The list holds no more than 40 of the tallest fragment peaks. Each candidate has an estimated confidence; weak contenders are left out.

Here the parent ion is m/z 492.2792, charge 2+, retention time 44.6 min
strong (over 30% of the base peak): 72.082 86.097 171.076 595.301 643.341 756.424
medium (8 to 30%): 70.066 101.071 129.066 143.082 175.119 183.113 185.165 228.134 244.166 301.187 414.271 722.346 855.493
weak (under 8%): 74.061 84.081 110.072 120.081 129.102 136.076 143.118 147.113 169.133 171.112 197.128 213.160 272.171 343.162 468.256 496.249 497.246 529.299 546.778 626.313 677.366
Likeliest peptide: GAVLNDIGPK
ID confidence: firm
Modifications: none
Intensity explained: 72%
Bond coverage: 8 of 9
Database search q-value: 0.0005
Observed mass: 982.544 Da
Marked peaks:
ion	m/z
y1+	147.11
y2+	244.17
y3+	301.19
y4+	414.27
y5+	529.30
y6+	643.34
y7+	756.42
y8+	855.49
b2+	129.07
b3+	228.13
y1-H2O+	129.10
y6-NH3+	626.31
a2+	101.07
AV-CO internal	143.12
AV internal	171.11
VL-CO internal	185.17
VL internal	213.16
LND internal	343.16
P immonium	70.07
V immonium	72.08
K-NH3 immonium	84.08
L/I immonium	86.10

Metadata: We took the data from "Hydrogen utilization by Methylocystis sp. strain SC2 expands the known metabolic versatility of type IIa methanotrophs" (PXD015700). The sample was prepared from Methylocystis hydrogenophila. Sample conditions: strain: SC2; material: cells. Enzyme used for proteolysis: trypsin. For these measurements the instrument was Q Exactive.